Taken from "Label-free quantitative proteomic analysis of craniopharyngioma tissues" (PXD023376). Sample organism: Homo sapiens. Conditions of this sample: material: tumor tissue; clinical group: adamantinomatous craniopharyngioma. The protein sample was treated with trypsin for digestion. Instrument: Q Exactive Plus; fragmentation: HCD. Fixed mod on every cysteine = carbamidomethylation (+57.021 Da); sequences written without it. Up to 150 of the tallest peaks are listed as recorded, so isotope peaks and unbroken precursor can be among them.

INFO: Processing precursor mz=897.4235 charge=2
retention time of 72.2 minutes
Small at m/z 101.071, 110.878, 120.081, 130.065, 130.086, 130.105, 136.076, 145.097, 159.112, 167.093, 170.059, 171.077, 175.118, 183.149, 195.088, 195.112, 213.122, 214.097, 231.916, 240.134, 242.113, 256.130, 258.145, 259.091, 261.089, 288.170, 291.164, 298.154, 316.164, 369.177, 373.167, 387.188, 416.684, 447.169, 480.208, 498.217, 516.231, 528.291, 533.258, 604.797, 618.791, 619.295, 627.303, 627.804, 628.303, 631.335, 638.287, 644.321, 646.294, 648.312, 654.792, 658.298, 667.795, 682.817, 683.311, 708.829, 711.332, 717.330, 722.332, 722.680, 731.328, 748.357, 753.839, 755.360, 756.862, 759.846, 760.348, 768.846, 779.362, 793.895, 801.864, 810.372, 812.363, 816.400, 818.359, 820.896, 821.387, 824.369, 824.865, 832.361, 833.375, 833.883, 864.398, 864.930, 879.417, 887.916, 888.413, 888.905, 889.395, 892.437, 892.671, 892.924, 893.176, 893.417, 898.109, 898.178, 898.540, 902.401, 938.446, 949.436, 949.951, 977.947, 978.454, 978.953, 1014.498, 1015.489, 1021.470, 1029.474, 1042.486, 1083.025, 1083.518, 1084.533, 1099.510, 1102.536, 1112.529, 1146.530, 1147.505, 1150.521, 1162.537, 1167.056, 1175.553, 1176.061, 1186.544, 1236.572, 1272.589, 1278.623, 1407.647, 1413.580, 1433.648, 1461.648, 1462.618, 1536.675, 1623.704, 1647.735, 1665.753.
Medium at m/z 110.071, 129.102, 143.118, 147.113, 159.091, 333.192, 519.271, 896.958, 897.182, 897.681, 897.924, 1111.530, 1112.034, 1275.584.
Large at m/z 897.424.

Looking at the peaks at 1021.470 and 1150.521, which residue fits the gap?
The residue mass of glutamate (E) is 129.043, which matches the gap of 129.051.

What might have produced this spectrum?
1. KEEEKEELMEWWK (almost certain, 99%)

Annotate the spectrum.
147.11 is y1 +K | 333.19 is y2 +W | 519.27 is y3 +W | 648.31 is y4 +E | 779.36 is y5 +M | 892.44 is y6 +L | 1021.47 is y7 +E | 1150.52 is y8 +E | 1278.62 is y9 +K | 1407.65 is y10 +E | 1536.68 is y11 +E | 768.85 is y11^2+ | 1665.75 is y12 +E | 833.38 is y12^2+ | 258.15 is b2 +KE | 387.19 is b3 +E | 516.23 is b4 +E | 644.32 is b5 +K | 902.40 is b7 +EE | 1015.49 is b8 +L | 1146.53 is b9 +M | 1275.58 is b10 +E | 638.29 is b10^2+ | 1461.65 is b11 +W | 731.33 is b11^2+ | 1647.74 is b12 +W | 824.37 is b12^2+ | 129.10 is y1-18 | 130.09 is y1-17 | 316.16 is y2-17 | 759.85 is y11-18^2+ | 240.13 is b2-18 | 369.18 is b3-18 | 498.22 is b4-18 | 627.30 is b5-17 | 755.36 is b6-18 | 722.33 is b11-18^2+ | 888.41 is parent-18^2+ | 897.42 is parent^2+ | 259.09 is internal EE | 261.09 is internal ME | 373.17 is internal WW | 447.17 is internal MEW | 159.09 is immonium W | 130.11 is y1-18 M+1 | 628.30 is b5-17 M+1 | 760.35 is y11-18^2+ M+1 | 824.87 is b12^2+ M+1 | 833.88 is y12^2+ M+1 | 897.92 is parent^2+ M+1

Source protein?
Carboxypeptidase E (CPE, P16870), residues 456 to 468.

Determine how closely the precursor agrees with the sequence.
Compared with the calculated m/z (897.4244), the error amounts to -1.0 ppm.

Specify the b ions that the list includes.
b2, b3, b4, b5, b7, b8, b9, b10, b11 and b12.

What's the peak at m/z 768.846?
The m/z 768.846 peak is y11^2+, meaning the last 11 residues (EEKEELMEWWK), charge 2+.